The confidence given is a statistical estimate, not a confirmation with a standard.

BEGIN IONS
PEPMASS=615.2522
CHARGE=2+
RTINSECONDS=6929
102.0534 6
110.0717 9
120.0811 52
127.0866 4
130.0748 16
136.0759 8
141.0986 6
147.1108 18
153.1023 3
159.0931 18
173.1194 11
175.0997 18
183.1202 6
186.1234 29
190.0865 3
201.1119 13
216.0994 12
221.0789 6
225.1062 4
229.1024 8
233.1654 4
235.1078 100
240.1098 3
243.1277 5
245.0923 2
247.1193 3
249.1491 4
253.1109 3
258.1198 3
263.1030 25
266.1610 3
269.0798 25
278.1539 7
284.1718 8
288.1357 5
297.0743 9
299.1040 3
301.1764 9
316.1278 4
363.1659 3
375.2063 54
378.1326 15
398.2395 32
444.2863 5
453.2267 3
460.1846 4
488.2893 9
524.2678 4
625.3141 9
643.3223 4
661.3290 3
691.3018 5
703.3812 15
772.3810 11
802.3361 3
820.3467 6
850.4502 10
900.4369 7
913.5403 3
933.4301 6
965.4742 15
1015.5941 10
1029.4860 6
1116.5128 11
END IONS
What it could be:
#1 C(mmts)FLEYEDHK | medium, 80%
Peaks accounted for: E immonium (102.0534); H immonium (110.0717); F immonium (120.0811); Y immonium (136.0759); y1 (147.1108); y2-H2O (266.1610); a2 (269.0798); y2 (284.1718); b2 (297.0743); y5 (691.3018); y6-H2O (802.3361); y6 (820.3467); y7 (933.4301)

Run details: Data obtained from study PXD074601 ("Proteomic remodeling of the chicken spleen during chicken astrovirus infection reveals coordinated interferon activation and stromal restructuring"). Derived from Gallus gallus. Spleen homogenized in SDS buffer, FASP digestion with trypsin/LysC after TCEP reduction and MMTS alkylation; nanoAcquity UPLC RP-18 160 min gradient, Q Exactive, data-dependent top-12 MS/MS, label-free quantification. Sample details: strain: specific-pathogen-free White Leghorn; material: spleen; time: 4 days post-infection. Proteolysis was carried out with trypsin. Instrument: Q Exactive.